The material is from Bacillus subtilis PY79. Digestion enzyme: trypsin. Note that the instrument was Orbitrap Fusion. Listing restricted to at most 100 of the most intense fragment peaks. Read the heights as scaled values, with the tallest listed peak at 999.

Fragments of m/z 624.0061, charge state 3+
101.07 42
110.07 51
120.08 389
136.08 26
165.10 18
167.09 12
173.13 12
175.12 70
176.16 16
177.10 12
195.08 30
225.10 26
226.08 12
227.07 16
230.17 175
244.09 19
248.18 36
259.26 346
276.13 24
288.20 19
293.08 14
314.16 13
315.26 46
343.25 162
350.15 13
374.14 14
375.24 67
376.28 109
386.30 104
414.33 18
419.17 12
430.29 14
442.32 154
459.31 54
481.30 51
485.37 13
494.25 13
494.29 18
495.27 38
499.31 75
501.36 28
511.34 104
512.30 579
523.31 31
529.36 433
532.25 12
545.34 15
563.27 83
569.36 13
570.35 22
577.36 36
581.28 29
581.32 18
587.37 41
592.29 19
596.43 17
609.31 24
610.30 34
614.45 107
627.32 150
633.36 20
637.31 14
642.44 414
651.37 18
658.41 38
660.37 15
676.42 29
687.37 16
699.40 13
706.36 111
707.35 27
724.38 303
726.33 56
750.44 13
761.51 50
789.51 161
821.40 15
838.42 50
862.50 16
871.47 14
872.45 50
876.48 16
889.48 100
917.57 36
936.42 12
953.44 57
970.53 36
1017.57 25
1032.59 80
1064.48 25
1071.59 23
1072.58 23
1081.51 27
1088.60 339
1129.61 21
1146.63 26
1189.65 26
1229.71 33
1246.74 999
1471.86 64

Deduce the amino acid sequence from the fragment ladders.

The precursor's neutral mass is 1868.996 Da, given m/z 624.0061 and charge 3+.

y ladder as read from the C-terminus, with water plus a proton (19.018) as the base:
y1 175.12: +156.10 = R
y2 288.20: +113.08 = L/I
y3 375.24: +87.04 = S
y4 512.30: +137.06 = H
y5 627.32: +115.02 = D
y6 724.38: +97.06 = P
y7 838.42: +114.04 = N
y8 953.44: +115.02 = D
y9 1081.51: +128.07 = Q
From the final y ion to the full peptide (MH+): 788.49 = a gap, not read here

b ladder as read from the N-terminus, with a proton (1.007) as the base:
b1 343.25: +342.24 = L/I with the terminal +229.16
b2 442.32: +99.07 = V
b3 529.36: +87.04 = S
b4 642.44: +113.08 = L/I
b5 789.51: +147.07 = F
b6 917.57: +128.06 = Q
b7 1032.59: +115.02 = D
b8 1146.63: +114.04 = N

Peptide: [TMT6plex]-LVSLFQDNPDHSIR | calculated mass: 1868.995 Da. The masses do not tell L from I, so that choice is not read from the ladders.

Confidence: 0.99
Fragment annotation: 175.12 y1, 288.20 y2, 375.24 y3, 512.30 y4, 627.32 y5, 314.16 y5^2+, 724.38 y6, 838.42 y7, 953.44 y8, 1081.51 y9, 343.25 b1, 442.32 b2, 529.36 b3, 642.44 b4, 789.51 b5, 917.57 b6, 1032.59 b7, 1146.63 b8, 494.29 y4-H2O, 495.27 y4-NH3, 609.31 y5-H2O, 610.30 y5-NH3, 706.36 y6-H2O, 707.35 y6-NH3, 821.40 y7-NH3, 936.42 y8-NH3, 1064.48 y9-NH3, 532.25 y9-H2O^2+, 511.34 b3-H2O, 1129.61 b8-NH3, 315.26 a1, 414.33 a2, 501.36 a3, 614.45 a4, 761.51 a5, 225.10 int(HS), 244.09 int(QD), 276.13 int(FQ), 350.15 int(PDH), 101.07 immonium Q, 110.07 immonium H, 120.08 immonium F, 230.17 tag ion